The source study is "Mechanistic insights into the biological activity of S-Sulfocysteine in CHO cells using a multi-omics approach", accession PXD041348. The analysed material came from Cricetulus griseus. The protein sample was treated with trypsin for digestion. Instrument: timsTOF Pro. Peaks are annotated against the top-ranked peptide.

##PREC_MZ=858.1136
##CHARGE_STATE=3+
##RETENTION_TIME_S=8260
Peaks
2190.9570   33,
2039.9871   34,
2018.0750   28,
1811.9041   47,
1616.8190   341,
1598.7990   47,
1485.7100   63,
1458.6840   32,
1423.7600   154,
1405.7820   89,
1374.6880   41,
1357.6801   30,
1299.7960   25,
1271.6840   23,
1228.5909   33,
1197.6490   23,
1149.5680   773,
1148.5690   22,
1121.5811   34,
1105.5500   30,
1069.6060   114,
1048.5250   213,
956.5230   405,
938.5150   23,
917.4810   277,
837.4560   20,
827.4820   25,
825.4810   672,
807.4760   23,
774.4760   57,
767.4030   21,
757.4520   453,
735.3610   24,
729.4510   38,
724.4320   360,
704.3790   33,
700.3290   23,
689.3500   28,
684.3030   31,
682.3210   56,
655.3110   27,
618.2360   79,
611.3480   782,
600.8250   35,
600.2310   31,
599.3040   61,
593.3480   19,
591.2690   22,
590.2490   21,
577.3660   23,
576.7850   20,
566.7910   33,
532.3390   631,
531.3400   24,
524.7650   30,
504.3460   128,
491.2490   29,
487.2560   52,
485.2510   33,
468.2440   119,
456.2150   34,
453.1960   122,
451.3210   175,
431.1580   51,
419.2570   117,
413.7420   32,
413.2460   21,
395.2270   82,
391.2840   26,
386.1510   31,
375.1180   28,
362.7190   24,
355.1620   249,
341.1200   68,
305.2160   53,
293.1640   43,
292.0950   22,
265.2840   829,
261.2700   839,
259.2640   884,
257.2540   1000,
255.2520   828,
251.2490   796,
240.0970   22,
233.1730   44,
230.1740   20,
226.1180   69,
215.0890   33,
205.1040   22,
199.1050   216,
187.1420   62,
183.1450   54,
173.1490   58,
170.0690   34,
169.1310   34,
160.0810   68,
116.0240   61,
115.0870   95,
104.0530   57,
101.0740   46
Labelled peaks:
imm M: 104.0530
internal-PQ: 226.1180
whole tag: 305.2160
internal-PEQ: 355.1620
y3^2: 362.7190
internal-PQC[+57.0215]: 386.1510
y4^2: 413.2460
b1: 419.2570
y1: 451.3210
internal-PEQL: 468.2440
a2: 504.3460
b2: 532.3390
y2: 611.3480
internal-PQC[+57.0215]MT: 618.2360
internal-PEQLMT: 700.3290
y3: 724.4320
b4: 757.4520
y4-H2O: 807.4760
y4: 825.4810
b5: 917.4810
y5-H2O: 938.5150
y5: 956.5230
b6: 1048.5250
y6: 1069.6060
a7: 1121.5811
b7: 1149.5680
y7: 1197.6490
y9: 1423.7600
b10-H2O: 1485.7100
b11-H2O: 1598.7990
b11: 1616.8190
Call: [+304.2071]-NIPQC[+57.0215]MTPEQLMTLC[+57.0215]K[+304.2071] [almost certain]
Modified residues: a TMTpro tag on the N-terminus, carbamidomethylation on C5, carbamidomethylation on C15 and a TMTpro tag on K16; Formula: C97[13C]14H188N24[15N]4O32S4; Theoretical neutral mass: 2571.3178 Da; Mass error: +0.4 ppm; Matched intensity: 46%; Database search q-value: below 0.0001; Protein's organism: Cricetulus griseus; Neutral mass: 2571.319 Da; Order not shown by the fragments: P3-Q4, P8-E9